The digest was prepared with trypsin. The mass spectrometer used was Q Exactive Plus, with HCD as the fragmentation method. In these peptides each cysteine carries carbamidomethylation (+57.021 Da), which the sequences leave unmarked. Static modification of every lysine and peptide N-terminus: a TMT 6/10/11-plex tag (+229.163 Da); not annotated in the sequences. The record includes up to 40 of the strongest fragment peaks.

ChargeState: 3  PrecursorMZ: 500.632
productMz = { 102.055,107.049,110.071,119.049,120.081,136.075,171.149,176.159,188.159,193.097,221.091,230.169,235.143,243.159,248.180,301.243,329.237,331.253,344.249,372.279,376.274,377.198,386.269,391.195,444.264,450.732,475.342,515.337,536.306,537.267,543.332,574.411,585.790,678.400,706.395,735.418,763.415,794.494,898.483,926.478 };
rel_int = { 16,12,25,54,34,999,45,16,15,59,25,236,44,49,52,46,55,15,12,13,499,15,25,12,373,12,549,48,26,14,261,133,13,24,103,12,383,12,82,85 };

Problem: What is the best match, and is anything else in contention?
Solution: VDVYGYVVK
Assignment confidence: 99%

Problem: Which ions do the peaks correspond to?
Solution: 376.274 [y1 +K]; 475.342 [y2 +V]; 574.411 [y3 +V]; 794.494 [y5 +GY]; 329.237 [b1 +V]; 444.264 [b2 +D]; 543.332 [b3 +V]; 706.395 [b4 +Y]; 763.415 [b5 +G]; 926.478 [b6 +Y]; 301.243 [a1]; 515.337 [a3]; 678.400 [a4]; 735.418 [a5]; 898.483 [a6]; 193.097 [int. YG-CO]; 221.091 [int. YG]; 136.075 [imm(Y)]; 230.169 [intact tag]